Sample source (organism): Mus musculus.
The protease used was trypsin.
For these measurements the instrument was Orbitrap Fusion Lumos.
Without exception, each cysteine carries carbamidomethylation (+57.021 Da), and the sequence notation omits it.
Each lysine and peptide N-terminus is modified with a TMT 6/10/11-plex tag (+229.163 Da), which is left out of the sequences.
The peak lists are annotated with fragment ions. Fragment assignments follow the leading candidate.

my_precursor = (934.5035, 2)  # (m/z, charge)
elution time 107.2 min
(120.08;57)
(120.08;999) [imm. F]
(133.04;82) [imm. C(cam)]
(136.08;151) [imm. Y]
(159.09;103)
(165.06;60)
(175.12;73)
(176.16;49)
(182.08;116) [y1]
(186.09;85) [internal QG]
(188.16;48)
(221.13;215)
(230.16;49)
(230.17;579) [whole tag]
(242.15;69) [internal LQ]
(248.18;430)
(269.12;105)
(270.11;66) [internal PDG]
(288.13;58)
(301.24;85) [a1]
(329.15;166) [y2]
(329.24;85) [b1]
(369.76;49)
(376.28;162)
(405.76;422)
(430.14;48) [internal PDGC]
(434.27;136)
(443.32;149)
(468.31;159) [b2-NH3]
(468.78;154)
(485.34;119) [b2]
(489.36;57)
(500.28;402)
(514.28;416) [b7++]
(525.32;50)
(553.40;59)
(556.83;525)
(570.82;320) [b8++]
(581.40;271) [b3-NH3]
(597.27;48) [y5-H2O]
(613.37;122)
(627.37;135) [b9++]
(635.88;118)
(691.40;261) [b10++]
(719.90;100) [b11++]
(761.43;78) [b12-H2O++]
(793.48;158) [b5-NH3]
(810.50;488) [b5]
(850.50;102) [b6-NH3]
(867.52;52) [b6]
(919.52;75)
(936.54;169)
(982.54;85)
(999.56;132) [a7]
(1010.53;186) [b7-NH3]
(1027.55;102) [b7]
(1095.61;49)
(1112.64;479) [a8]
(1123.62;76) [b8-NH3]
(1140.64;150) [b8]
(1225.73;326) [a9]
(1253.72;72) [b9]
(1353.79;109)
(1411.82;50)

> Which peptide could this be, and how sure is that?
VRLPDGCLLQGTFY
Estimated probability: 0.99

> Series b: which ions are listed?
b1, b2, b5, b6, b7, b8, b9, b10 and b11.

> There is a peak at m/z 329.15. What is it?
The signal at m/z 329.15 corresponds to y2, namely the last 2 residues (FY), charge 1+.

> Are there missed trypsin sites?
Uncut after R2; total 1.